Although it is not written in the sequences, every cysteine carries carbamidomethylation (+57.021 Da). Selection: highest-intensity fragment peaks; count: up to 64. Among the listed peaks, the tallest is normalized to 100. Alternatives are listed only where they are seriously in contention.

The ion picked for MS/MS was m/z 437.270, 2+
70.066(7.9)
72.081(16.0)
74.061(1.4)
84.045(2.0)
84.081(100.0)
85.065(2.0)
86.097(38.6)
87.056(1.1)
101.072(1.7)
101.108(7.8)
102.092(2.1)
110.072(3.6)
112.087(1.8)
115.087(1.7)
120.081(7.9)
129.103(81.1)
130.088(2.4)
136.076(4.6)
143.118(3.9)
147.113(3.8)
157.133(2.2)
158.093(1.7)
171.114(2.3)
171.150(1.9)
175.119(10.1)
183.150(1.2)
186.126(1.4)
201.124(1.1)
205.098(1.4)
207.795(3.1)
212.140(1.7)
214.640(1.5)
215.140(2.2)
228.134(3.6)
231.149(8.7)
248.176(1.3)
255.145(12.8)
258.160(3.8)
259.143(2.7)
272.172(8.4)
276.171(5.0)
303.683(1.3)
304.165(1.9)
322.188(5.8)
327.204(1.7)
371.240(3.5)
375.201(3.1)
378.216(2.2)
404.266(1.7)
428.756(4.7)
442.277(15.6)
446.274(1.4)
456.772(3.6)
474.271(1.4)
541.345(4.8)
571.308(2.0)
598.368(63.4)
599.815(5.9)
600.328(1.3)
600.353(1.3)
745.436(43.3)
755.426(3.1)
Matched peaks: y1 (175.119), y2 (272.172), y3 (371.240), y4 (442.277), y5 (541.345), y6 (598.368), y7 (745.436), b2 (276.171), y1-NH3 (158.093), y2-NH3 (255.145), b2-H2O (258.160), b2-NH3 (259.143), a1 (101.108), a2 (248.176), prec-NH3^2 (428.756), internal-VA-CO (143.118), internal-VA (171.114), internal-FG (205.098), internal-GVA (228.134), internal-FGV (304.165), internal-GVAV (327.204), internal-FGVA (375.201), P immonium (70.066), V immonium (72.081), K-NH3 immonium (84.081), R-NH3 immonium (112.087), F immonium (120.081)
Best hit: KFGVAVPR
Assignment confidence: secure, 99%
Alternative assignments: n/a
Molecular formula: C41H68N12O9 | Theoretical neutral mass: 872.5232 Da | Intensity explained: 63% | Bond coverage: 7 of 7 | Measured neutral mass: 872.525 Da

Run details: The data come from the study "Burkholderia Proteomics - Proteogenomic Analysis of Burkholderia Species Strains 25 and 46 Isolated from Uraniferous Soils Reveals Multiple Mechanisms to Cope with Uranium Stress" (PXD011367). Derived from Burkholderia sp. H5.7(2011). Digestion of the proteins employed trypsin. The experiment used Q Exactive as its mass spectrometer.